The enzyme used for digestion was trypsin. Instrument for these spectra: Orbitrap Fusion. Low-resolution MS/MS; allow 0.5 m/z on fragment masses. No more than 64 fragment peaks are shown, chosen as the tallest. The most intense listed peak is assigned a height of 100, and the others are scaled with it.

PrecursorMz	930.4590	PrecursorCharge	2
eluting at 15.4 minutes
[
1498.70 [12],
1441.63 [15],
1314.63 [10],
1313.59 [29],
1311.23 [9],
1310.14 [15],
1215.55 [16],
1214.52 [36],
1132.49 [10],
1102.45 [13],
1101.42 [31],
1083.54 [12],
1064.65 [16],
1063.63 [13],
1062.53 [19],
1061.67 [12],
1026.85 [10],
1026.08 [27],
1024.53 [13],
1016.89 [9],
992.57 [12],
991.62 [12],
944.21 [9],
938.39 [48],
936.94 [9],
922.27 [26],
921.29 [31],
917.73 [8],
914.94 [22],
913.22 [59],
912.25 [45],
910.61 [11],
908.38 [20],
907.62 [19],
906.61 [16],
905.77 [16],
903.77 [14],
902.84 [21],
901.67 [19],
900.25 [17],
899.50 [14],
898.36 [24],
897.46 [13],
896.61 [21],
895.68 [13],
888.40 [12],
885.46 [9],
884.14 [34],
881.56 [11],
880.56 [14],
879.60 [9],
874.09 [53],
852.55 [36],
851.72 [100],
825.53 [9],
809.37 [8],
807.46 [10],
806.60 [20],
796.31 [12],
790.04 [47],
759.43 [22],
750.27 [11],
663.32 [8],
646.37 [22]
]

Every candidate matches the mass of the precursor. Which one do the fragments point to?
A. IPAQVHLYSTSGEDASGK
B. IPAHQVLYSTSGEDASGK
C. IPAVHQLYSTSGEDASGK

B. b and y ions matched to peaks: 13 for A, 15 for B and 13 for C.

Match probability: 99%
What each peak is: y7+ at 663.32; y8+ at 750.27; y10+ at 938.39; y11+ at 1101.42; y12+ at 1214.52; y13+ at 1313.59; y14+ at 1441.63; y15++ at 790.04; y16++ at 825.53; y17++ at 874.09; b6+ at 646.37; b7+ at 759.43; b14+ at 1498.70; p-H2O++ at 921.29; y11+ isotope at 1102.45; y12+ isotope at 1215.55; y13+ isotope at 1314.63